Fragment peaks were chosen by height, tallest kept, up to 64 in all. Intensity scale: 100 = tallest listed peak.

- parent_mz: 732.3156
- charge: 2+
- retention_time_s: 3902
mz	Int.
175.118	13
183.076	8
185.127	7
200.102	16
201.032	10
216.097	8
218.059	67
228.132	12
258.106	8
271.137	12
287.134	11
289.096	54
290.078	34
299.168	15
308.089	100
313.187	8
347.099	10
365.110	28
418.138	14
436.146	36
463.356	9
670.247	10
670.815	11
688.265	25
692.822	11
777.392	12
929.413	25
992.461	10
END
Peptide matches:
1. AQAC[+57.0215]EGAIAGVAGC[+57.0215]E	0.99
Molecular formula: C57H94N18O23S2
Calculated mass: 1462.6181 Da
Precursor error: -1.0 ppm
Backbone bonds with an ion: 7 of 14
Order taken from the database: A1-Q2, C4-A7, I8-G10, C14-E15
Assignments: 308.089 is y2, 365.110 is y3, 436.146 is y4, 200.102 is b2, 271.137 is b3, 688.265 is b7, 929.413 is b10, 290.078 is y2-H2O, 347.099 is y3-H2O, 418.138 is y4-H2O, 183.076 is b2-NH3, 185.127 is int AI, 218.059 is int GC[+57.0215], 228.132 is int AGV, 258.106 is int EGA, 289.096 is int AGC[+57.0215], 299.168 is int AGVA, 313.187 is int GAIA

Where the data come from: Proteins were cut into peptides with trypsin. Instrument of acquisition: Q Exactive.